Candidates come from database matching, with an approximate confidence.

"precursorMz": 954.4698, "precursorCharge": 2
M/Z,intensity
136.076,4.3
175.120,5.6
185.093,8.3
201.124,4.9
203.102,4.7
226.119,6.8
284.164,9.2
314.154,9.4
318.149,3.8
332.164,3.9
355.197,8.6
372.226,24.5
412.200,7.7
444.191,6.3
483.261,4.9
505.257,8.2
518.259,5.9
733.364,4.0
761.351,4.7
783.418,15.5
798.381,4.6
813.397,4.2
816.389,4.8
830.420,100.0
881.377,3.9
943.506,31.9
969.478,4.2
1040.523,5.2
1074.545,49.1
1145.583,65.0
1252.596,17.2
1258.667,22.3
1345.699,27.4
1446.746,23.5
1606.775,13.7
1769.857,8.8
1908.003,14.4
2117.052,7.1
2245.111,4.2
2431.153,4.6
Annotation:
175.120 → y1+ +R
505.257 → y4+ +C(+57.02)VA
733.364 → y6+ +VE
830.420 → y7+ +P
943.506 → y8+ +I
1074.545 → y9+ +M
1145.583 → y10+ +A
1258.667 → y11+ +L
1345.699 → y12+ +S
1446.746 → y13+ +T
1606.775 → y14+ +C(+57.02)
203.102 → b2+ +TT
813.397 → y7-NH3+
185.093 → b2-H2O+
284.164 → b3-H2O+
444.191 → b4-H2O+
816.389 → b8-H2O+
201.124 → internal TV
Peptide matches:
* TTVC(+57.02)TSLAMIPVEC(+57.02)VAR (confidence 99%)
Modified residues: carbamidomethylation on C4 and carbamidomethylation on C14
Calculated monoisotopic mass: 1906.9315 Da
Precursor mass error: -3.4 ppm
Matched intensity: 69%
Bond coverage: 12 of 16
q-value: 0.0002
Source protein: Phosphoribosylaminoimidazole-succinocarboxamide synthase (purC, A0ABY3Z2Z7)
Organism: Streptomyces rimosus

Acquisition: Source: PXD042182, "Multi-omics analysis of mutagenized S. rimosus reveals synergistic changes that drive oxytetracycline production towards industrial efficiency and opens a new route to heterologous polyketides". In terms of species, the sample is from Streptomyces rimosus subsp. rimosus. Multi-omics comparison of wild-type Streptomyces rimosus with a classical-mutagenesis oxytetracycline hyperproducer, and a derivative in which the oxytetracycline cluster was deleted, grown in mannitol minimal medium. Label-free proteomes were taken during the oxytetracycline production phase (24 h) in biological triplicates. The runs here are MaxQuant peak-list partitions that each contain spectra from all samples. Experimental condition: material: cells. Cleavage enzyme: trypsin. Recorded on Q Exactive HF. Fragment peaks have been charge-reduced to 1+ wherever their charge could be determined.